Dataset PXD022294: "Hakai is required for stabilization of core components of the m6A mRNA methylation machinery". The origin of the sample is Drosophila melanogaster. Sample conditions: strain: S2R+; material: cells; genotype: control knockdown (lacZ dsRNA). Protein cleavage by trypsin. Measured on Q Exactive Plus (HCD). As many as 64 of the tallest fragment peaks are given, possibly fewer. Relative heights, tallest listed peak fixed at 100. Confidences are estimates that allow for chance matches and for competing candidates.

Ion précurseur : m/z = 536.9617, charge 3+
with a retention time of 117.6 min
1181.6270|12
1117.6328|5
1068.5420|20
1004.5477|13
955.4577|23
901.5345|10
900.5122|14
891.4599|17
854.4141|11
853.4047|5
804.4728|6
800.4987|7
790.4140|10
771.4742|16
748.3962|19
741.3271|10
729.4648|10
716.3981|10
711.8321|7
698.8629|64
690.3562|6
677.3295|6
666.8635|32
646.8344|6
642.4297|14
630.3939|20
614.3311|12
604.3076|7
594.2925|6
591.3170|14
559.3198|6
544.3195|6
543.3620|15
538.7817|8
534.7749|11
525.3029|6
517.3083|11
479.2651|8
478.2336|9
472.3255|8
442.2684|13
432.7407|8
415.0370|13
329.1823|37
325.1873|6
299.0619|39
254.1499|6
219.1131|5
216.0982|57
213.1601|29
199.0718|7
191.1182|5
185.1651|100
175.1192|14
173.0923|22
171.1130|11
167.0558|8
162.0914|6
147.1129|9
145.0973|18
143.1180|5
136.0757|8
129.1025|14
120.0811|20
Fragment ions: 147.1129 is y_1 +K; 479.2651 is y_4 +GM(+15.99)K; 594.2925 is y_5 +D; 741.3271 is y_6 +M(+15.99); 854.4141 is y_7 +L; 955.4577 is y_8 +T; 478.2336 is y_8^2+; 1068.5420 is y_9 +L; 534.7749 is y_9^2+; 1181.6270 is y_10 +L; 591.3170 is y_10^2+; 698.8629 is y_12^2+ +SQ; 748.3962 is y_13^2+ +V; 213.1601 is b_2 +IV; 129.1025 is y_1-H2O; 677.3295 is y_6-CH4SO; 790.4140 is y_7-CH4SO; 891.4599 is y_8-CH4SO; 1004.5477 is y_9-CH4SO; 1117.6328 is y_10-CH4SO; 559.3198 is y_10-CH4SO^2+; 646.8344 is y_11-NH3^2+; 666.8635 is y_12-CH4SO^2+; 690.3562 is y_12-NH3^2+; 716.3981 is y_13-CH4SO^2+; 185.1651 is a_2; 329.1823 is int. SQL; 442.2684 is int. SQLL
Top hit: IVSQLLTLM(+15.99)DGM(+15.99)KK - 0.99
Modifications: oxidation on M9 and oxidation on M12; Molecular formula: C69H125N17O22S2; Precursor mass error: +0.4 ppm; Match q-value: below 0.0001; Measured neutral mass: 1607.863 Da
Probable co-eluting peptide: TAEEVAALIR (2+, m/z 536.80): 173.0923 is b_2; 175.1192 is y_1; 472.3255 is y_4; 543.3620 is y_5; 642.4297 is y_6; 771.4742 is y_7; 900.5122 is y_8